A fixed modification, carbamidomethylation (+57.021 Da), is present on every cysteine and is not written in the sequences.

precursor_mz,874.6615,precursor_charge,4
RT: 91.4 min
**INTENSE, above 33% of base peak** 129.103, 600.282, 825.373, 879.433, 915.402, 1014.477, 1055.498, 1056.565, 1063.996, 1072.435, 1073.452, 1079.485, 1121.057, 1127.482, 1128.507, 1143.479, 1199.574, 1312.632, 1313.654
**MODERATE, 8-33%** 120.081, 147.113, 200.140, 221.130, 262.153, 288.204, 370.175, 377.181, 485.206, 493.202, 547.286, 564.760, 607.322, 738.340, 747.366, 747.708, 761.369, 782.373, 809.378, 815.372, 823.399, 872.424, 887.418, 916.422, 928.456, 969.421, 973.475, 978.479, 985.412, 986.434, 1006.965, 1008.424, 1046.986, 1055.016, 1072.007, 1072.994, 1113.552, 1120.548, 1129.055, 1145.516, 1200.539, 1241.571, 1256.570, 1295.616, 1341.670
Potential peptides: {"TFQGHTNEVNAIKW(ox)DPTGNLLASCSDDM(ox)TLK": "moderate"}
Precursor neutral mass: 3494.617 Da
Annotation: 147.11 (y1+ +K); 738.34 (y6+); 825.37 (y7+ +S); 985.41 (y8+ +C); 493.20 (y8++); 1072.44 (y9+ +S); 1143.48 (y10+ +A); 1256.57 (y11+ +L); 1241.57 (y22++); 377.18 (b3+ +TFQ); 915.40 (b8+); 1014.48 (b9+ +V); 1128.51 (b10+ +N); 564.76 (b10++); 1199.57 (b11+ +A); 600.28 (b11++); 1312.63 (b12+ +I); 879.43 (b15++ +KW(ox)D); 978.48 (b17++ +PT); 1006.97 (b18++ +G); 1064.00 (b19++ +N); 1120.55 (b20++ +L); 747.37 (b20+++); 1079.49 (b29+++); 129.10 (y1-H2O+); 761.37 (y7-CH4SO+); 1295.62 (b12-NH3+); 1055.02 (b19-H2O++); 1055.50 (b19-NH3++); 221.13 (a2+); 370.18 (internal-PTGN); 120.08 (imm. F); 1121.06 (b20++ 13C)

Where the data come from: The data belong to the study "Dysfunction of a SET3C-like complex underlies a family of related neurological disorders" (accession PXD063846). The sample is from Mus musculus. Experimental condition: strain: Flp-In T-REx 293; material: cells; genotype: TBLR1 knockout; treatment: bait: wild-type TBLR1-mCherry. The peptides result from digestion with trypsin. These are HCD spectra.